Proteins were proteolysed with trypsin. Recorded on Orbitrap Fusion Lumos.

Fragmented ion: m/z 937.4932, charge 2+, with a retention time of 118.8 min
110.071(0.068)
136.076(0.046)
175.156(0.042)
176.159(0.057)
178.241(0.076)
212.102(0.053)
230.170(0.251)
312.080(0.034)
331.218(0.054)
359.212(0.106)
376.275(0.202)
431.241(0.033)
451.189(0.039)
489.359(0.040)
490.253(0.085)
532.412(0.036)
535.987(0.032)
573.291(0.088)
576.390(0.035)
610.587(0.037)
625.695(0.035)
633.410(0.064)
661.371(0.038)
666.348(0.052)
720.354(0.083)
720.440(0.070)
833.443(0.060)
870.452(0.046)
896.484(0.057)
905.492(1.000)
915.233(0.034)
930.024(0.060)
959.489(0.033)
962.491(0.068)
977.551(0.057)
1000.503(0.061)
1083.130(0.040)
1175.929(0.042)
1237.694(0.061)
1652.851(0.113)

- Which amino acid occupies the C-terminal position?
  K, that is, lysine.

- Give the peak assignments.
  y1 +K[TMT6plex] at 376.28; y2 +L at 489.36; y3 +S at 576.39; y4 +G at 633.41; y5 +S at 720.44; y7 +EQ at 977.55; y9 +FL at 1237.69; b1 +[TMT6plex]-E at 359.21; b2 +M at 490.25; b3-CH4SO at 573.29; b4-CH4SO at 720.35; b5-CH4SO at 833.44; a1 at 331.22; precursor-CH4SO^2 at 905.49; cleaved tag at 230.17

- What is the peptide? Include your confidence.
  [TMT6plex]-EMM[Oxidation]FLEQSGSLK[TMT6plex]
Certainty: confident

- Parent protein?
  Crystallin lambda 1 (CRYL1, A0ABI7YSK2), residues 52 to 63.